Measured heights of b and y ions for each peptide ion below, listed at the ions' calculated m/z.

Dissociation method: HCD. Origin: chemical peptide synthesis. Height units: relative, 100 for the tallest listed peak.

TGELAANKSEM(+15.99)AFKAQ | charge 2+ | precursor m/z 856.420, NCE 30
- 147.076:24% y1
- 159.076:21% b2
- 218.114:19% y2
- 288.119:100% b3
- 346.208:66% y3
- 401.203:29% b4
- 472.240:33% b5
- 493.277:24% y4
- 543.277:19% b6
- 564.314:15% y5
- 574.766:19% b11 2+
- 610.285:12% b12 2+
- 656.322:16% y12 2+
- 657.320:11% b7
- 712.864:14% y13 2+
- 783.385:65% b15 2+
- 785.415:12% b8
- 840.392:6% y7
- 872.447:7% b9
- 927.424:25% y8
- 1001.490:9% b10
- 1055.519:11% y9
- 1148.525:9% b11
- 1169.562:20% y10
- 1219.562:14% b12
- 1240.599:23% y11
- 1311.636:24% y12
- 1366.631:26% b13

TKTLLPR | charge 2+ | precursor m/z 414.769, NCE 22
- 230.150:41% b2
- 272.172:5% y2
- 331.198:6% b3
- 364.245:8% y6 2+
- 385.256:7% y3
- 444.282:2% b4
- 498.340:19% y4
- 557.366:2% b5
- 599.388:100% y5

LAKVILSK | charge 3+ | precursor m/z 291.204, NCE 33
- 147.113:42% y1
- 185.128:4% b2
- 234.145:100% y2
- 313.223:5% b3
- 344.242:2% y6 2+
- 347.229:44% y3
- 412.292:20% b4
- 460.313:17% y4
- 525.376:2% b5
- 559.381:24% y5
- 687.476:2% y6

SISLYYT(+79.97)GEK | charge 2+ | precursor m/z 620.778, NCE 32
- 147.113:33% y1
- 201.123:100% b2
- 288.155:33% b3
- 333.177:36% y3
- 677.254:17% y5
- 840.318:54% y6
- 953.402:22% y7
- 1040.434:83% y8

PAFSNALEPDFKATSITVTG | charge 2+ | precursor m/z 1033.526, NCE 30
- 169.097:40% b2
- 177.087:24% y2
- 276.155:4% y3
- 316.166:36% b3
- 377.203:4% y4
- 403.198:25% b4
- 517.241:17% b5
- 588.278:48% b6
- 683.348:6% y13 2+
- 694.846:5% b13 2+
- 701.362:33% b7
- 749.404:5% y8
- 830.404:100% b8
- 832.430:11% y16 2+
- 877.499:5% y9
- 1024.567:15% y10
- 1236.647:37% y12
- 1365.690:10% y13
- 1478.774:6% y14
- 1549.811:5% y15

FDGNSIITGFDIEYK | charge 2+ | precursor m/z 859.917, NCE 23
- 147.113:6% y1
- 263.103:6% b2
- 310.176:15% y2
- 320.124:4% b3
- 434.167:11% b4
- 439.219:11% y3
- 521.199:10% b5
- 552.303:6% y4
- 634.283:19% b6
- 667.330:11% y5
- 728.870:4% y13 2+
- 747.367:11% b7
- 786.383:3% y14 2+
- 814.398:6% y6
- 848.415:7% b8
- 871.420:44% y7
- 905.436:2% b9
- 972.467:83% y8
- 1052.505:2% b10
- 1085.551:100% y9
- 1167.532:2% b11
- 1198.635:27% y10
- 1280.616:3% b12
- 1285.667:18% y11
- 1399.710:3% y12
- 1409.658:3% b13
- 1456.732:6% y13
- 1572.722:3% b14

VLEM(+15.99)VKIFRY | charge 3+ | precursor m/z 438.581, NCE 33
- 182.081:44% y1
- 213.160:11% b2
- 338.182:11% y2
- 363.719:13% y5 2+
- 413.253:6% y6 2+
- 485.251:52% y3
- 486.770:46% y7 2+
- 551.292:54% y8 2+
- 598.335:87% y4
- 607.834:67% y9 2+
- 726.430:100% y5
- 825.498:61% y6
- 972.534:9% y7
- 1101.576:4% y8

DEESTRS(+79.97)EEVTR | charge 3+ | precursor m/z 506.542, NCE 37
- 175.119:89% y1
- 245.077:100% b2
- 276.167:52% y2
- 375.235:50% y3
- 504.278:30% y4
- 529.237:14% y8 2+
- 572.753:78% y9 2+
- 633.320:14% y5
- 637.275:31% y10 2+

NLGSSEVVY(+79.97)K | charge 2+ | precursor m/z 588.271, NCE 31
- 147.113:14% y1
- 228.134:37% b2
- 285.156:6% b3
- 372.188:2% b4
- 390.142:34% y2
- 446.197:2% y7 2+
- 489.211:26% y3
- 531.249:4% y9 2+
- 588.262:29% b6
- 717.322:6% y5
- 804.354:17% y6
- 891.386:16% y7
- 948.407:100% y8
- 1061.491:2% y9

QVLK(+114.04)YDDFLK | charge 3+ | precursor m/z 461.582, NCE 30
- 147.113:41% y1
- 228.134:10% b2
- 260.197:26% y2
- 341.218:4% b3
- 400.695:7% y6 2+
- 407.265:34% y3
- 521.764:19% y7 2+
- 522.292:52% y4
- 578.306:14% y8 2+
- 637.319:94% y5
- 800.383:100% y6
- 1042.520:9% y7

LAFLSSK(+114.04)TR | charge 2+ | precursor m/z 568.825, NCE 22
- 175.119:3% y1
- 185.128:21% b2
- 276.167:8% y2
- 332.197:45% b3
- 346.688:1% y5 2+
- 403.230:5% y6 2+
- 445.281:15% b4
- 476.764:77% y7 2+
- 512.283:14% y8 2+
- 518.305:7% y3
- 532.313:6% b5
- 605.337:29% y4
- 619.345:1% b6
- 692.369:100% y5
- 805.453:41% y6
- 861.483:4% b7
- 952.521:33% y7
- 962.531:2% b8
- 1023.558:6% y8

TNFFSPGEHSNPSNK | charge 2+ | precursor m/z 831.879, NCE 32
- 147.113:5% y1
- 216.098:92% b2
- 261.156:11% y2
- 348.188:4% y3
- 363.166:61% b3
- 445.241:31% y4
- 485.223:3% y9 2+
- 510.235:6% b4
- 533.749:27% y10 2+
- 559.283:8% y5
- 577.265:19% y11 2+
- 597.267:6% b5
- 646.315:16% y6
- 650.799:8% y12 2+
- 724.334:14% y13 2+
- 781.355:3% y14 2+
- 783.374:20% y7
- 912.417:5% y8
- 969.438:11% y9
- 1017.442:2% b9
- 1066.491:100% y10
- 1104.474:2% b10
- 1153.523:52% y11
- 1218.517:7% b11
- 1300.592:22% y12
- 1447.660:4% y13